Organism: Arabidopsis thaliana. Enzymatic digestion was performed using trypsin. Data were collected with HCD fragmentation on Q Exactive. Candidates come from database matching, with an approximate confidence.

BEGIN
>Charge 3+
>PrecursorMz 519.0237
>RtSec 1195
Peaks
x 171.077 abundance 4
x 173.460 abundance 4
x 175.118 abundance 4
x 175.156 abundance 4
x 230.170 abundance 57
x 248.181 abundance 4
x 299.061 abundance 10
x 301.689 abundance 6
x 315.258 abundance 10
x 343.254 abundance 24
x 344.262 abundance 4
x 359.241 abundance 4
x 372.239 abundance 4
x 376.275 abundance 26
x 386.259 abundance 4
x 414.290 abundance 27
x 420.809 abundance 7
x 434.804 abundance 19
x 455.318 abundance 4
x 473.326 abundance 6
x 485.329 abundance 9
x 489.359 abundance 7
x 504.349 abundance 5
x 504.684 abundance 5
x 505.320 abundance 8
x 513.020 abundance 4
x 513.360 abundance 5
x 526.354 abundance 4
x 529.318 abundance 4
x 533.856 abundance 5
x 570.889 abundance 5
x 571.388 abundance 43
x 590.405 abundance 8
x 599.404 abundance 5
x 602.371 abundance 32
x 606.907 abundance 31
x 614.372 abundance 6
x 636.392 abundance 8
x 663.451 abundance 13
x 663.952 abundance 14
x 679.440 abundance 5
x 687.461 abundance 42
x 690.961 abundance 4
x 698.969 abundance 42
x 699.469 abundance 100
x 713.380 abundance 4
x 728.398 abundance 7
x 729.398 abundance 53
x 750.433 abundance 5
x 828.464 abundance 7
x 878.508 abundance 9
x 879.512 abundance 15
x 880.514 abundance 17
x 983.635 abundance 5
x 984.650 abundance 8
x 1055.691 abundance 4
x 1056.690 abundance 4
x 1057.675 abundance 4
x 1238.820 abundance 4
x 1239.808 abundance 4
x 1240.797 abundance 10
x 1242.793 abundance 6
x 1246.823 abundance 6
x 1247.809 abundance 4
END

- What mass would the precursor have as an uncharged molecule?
  1554.049 Da, i.e. (m/z − 1.00728) × 3.

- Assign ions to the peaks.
  376.275 is y1 | 489.359 is y2 | 590.405 is y3 | 687.461 is y4 | 571.388 is y6++ | 606.907 is y7++ | 343.254 is b1 | 414.290 is b2 | 434.804 is b4++ | 533.856 is b6++ | 315.258 is a1 | 513.020 is precursor-H2O+++ | 526.354 is int. APK[TMT6plex] | 230.170 is intact tag

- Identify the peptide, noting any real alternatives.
  [TMT6plex]-LAPK[TMT6plex]PTLK[TMT6plex] [0.99]
Probable second peptide in the scan: [TMT6plex]-AAIEDVQPEK[TMT6plex] (3+), giving 485.329 is b3 | 505.320 is y2 | 602.371 is y3 | 614.372 is b4 | 729.398 is b5 | 828.464 is b6